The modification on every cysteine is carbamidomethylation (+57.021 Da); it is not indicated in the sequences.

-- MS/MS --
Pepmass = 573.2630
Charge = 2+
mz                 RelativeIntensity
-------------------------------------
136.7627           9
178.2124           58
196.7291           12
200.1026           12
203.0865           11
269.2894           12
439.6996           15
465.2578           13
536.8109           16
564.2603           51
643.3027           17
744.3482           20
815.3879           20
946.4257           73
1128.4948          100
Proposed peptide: QAMATHMAER (high, 90%)
Formula: C45H76N16O15S2 | Monoisotopic mass: 1144.5117 Da | Mass error: -0.3 ppm | Intensity explained: 46% | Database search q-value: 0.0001
Peak annotations: y8+ 946.43, precursor-H2O++ 564.26, y7+ 815.39, y6+ 744.35, y5+ 643.30, b2+ 200.10, internal-AM 203.09

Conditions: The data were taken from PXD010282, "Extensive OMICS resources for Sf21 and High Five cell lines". The study's record names Spodoptera frugiperda and Trichoplusia ni. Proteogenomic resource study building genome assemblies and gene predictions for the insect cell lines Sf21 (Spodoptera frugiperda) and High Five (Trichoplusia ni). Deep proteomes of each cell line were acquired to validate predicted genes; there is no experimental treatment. The sample: strain: High Five; material: cells; extract: tryptic peptides, high pH reversed-phase prefractionated; method: MaxQuant Andromeda peak list, HCD FTMS. The peptides come from proteins digested with trypsin. These are deconvoluted peaks, so an ion of higher charge, the precursor included, can appear at its 1+ m/z.